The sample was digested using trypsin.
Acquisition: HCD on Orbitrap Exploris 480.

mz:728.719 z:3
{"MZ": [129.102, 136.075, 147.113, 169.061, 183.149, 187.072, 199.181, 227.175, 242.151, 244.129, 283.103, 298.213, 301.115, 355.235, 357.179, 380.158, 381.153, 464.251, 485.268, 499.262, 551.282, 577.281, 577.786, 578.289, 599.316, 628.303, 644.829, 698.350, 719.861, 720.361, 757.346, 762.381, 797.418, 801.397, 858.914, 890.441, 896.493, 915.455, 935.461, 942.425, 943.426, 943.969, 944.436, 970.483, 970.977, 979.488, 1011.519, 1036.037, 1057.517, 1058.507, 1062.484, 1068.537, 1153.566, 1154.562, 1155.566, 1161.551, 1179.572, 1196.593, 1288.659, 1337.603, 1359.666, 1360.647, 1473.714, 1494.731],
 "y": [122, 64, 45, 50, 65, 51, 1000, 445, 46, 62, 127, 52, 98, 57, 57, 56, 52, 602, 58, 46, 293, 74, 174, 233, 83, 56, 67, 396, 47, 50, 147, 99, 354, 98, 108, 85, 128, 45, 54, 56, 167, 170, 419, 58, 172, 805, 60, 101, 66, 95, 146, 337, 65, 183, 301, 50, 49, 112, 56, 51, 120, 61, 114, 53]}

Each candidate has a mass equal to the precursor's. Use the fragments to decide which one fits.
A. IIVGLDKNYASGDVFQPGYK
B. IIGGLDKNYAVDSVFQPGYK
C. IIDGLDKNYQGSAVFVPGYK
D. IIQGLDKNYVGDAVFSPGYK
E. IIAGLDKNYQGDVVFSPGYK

Answer: E (IIAGLDKNYQGDVVFSPGYK).

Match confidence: 99%
Peak identities: 129.102 = y1-H2O, 136.075 = imm. Y, 147.113 = y1, 199.181 = a2, 227.175 = b2, 242.151 = int IAG, 244.129 = int DK, 298.213 = b3, 301.115 = int QGD, 355.235 = b4, 357.179 = int AGLD, 464.251 = y4, 551.282 = y5, 644.829 = b12^2, 698.350 = y6, 797.418 = y7, 801.397 = y14^2, 858.914 = y15^2, 896.493 = y8, 915.455 = y16^2, 935.461 = y17-NH3^2, 943.969 = y17^2, 970.483 = y18-H2O^2, 970.977 = y18-NH3^2, 979.488 = y18^2, 1011.519 = y9, 1036.037 = y19^2, 1068.537 = y10, 1179.572 = y11-NH3, 1196.593 = y11, 1288.659 = b12, 1359.666 = y12, 1473.714 = y13